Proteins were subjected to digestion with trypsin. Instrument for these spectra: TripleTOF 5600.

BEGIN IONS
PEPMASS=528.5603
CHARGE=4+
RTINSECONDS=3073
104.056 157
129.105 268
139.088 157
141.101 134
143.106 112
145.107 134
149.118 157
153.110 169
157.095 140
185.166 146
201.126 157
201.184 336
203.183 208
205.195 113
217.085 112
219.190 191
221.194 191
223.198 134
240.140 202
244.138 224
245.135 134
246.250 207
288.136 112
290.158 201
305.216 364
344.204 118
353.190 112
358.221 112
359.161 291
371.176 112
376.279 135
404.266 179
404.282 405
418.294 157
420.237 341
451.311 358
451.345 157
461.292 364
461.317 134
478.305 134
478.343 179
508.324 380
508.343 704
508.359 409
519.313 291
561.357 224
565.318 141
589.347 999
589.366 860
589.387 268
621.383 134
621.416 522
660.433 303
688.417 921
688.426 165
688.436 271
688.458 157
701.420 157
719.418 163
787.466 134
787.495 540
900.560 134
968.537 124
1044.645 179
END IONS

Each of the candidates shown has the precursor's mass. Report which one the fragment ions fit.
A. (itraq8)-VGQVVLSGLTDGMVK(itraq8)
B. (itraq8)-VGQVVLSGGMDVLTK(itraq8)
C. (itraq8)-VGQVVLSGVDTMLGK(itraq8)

Option C, (itraq8)-VGQVVLSGVDTMLGK(itraq8).

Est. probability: 99%
Fragment matches: 451.311 -> y1+ +K(itraq8) | 508.343 -> y2+ +G | 621.416 -> y3+ +L | 968.537 -> y6+ +DTM | 404.282 -> b1+ +(itraq8)-V | 589.366 -> b3+ +GQ | 688.426 -> b4+ +V | 787.495 -> b5+ +V | 1044.645 -> b8+ +LSG | 376.279 -> a1+ | 561.357 -> a3+ | 660.433 -> a4+